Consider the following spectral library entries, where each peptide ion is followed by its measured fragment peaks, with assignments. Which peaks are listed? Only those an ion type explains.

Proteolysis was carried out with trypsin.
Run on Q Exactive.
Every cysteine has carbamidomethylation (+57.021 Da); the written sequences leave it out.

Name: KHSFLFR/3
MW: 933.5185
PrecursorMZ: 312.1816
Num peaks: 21
110.072 23 Imm-H
112.087 3 Imm-R-NH3
120.081 100 Imm-F
125.071 1 b2-NH3²⁺
158.093 11 y1-NH3
175.119 40 y1
207.089 1 int. HS-H2O
207.114 9 int. SF-CO
225.098 13 int. HS
235.108 1 int. SF
249.135 49 b2-NH3
266.162 5 b2
305.162 15 y2-NH3
322.188 68 y2
336.169 6 b3-NH3
353.194 2 b3
354.156 2 int. HSF-H2O
372.167 2 int. HSF
435.273 26 y3
582.341 2 y4
669.368 1 y5
Certainty: near certain, 99%

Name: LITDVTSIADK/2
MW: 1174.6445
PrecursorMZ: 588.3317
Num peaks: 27
129.103 15 y1-H2O
130.087 7 y1-NH3
147.113 13 y1
171.077 8 int. TS-H2O
173.129 7 int. VT-CO
183.113 3 int. VT-H2O
187.108 6 int. DV-CO
189.087 6 int. TS
197.129 3 int. IT-H2O
199.181 100 a2
201.124 8 int. VT
215.103 3 int. DV
215.139 5 int. IT
217.082 12 int. TD
227.176 20 b2
262.140 14 y2
284.162 7 int. TSI-H2O
302.172 3 int. TSI
316.151 11 y3-NH3
333.178 27 y3
417.199 5 int. TDVT
446.262 10 y4
533.294 16 y5
634.342 24 y6
733.411 13 y7
848.438 11 y8
949.485 48 y9
Certainty: near certain, 99%

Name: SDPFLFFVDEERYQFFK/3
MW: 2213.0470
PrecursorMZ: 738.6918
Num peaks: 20
120.081 100 Imm-F
129.102 19 y1-H2O
130.086 16 y1-NH3
136.076 4 Imm-Y
147.113 10 y1
175.072 5 a2
203.067 10 b2
217.134 53 int. PF-CO
233.165 22 int. FL-CO
245.129 45 int. PF
261.160 15 int. FL
267.148 22 int. FF-CO
294.182 12 y2
295.145 6 int. FF
358.211 5 int. PFL
441.249 6 y3
754.360 6 y11²⁺
884.432 6 y13²⁺
1261.583 12 y9
1360.648 13 y10
Certainty: near certain, 99%

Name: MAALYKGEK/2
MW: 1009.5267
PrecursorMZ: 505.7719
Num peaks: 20
104.053 93 Imm-M
129.102 100 y1-H2O
130.086 18 y1-NH3
136.076 41 Imm-Y
143.081 9 int. AA
147.112 12 y1
157.134 11 int. AL-CO
175.090 81 a2
185.129 7 int. AL
203.085 64 b2
256.165 10 int. AAL
274.121 24 b3
292.165 25 int. YK
333.176 49 y3
443.259 10 y4-H2O
461.272 28 y4
624.332 38 y5
737.420 19 y6
808.458 28 y7
879.493 11 y8
Certainty: near certain, 99%